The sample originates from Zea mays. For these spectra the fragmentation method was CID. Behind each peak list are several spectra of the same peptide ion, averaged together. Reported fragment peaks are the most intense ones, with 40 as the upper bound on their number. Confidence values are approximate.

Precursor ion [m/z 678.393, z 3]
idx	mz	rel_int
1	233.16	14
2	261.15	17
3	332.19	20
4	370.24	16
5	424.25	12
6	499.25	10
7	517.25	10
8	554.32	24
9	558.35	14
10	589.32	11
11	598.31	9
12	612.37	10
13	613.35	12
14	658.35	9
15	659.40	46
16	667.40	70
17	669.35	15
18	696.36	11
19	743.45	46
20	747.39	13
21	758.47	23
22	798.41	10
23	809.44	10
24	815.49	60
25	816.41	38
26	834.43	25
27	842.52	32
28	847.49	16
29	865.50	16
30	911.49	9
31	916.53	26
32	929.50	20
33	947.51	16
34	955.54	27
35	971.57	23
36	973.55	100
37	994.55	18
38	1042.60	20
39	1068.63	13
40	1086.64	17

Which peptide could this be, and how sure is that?
LFAVGTSASLIGTGVTNALIK (prob. 99%)

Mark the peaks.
{"973.55": "y10", "815.49": "y8", "659.40": "y6", "816.41": "b9-H2O", "955.54": "y10-H2O", "916.53": "y9", "834.43": "b9", "758.47": "y7", "332.19": "b3", "929.50": "b10-H2O", "1086.64": "y11", "261.15": "b2", "947.51": "b10", "233.16": "a2", "558.35": "y5", "747.39": "b8", "1068.63": "y11-H2O", "589.32": "b6", "658.35": "b7-H2O"}

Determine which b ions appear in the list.
b2, b3, b6, b8, b9 and b10.

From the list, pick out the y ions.
y5, y6, y7, y8, y9, y10 and y11.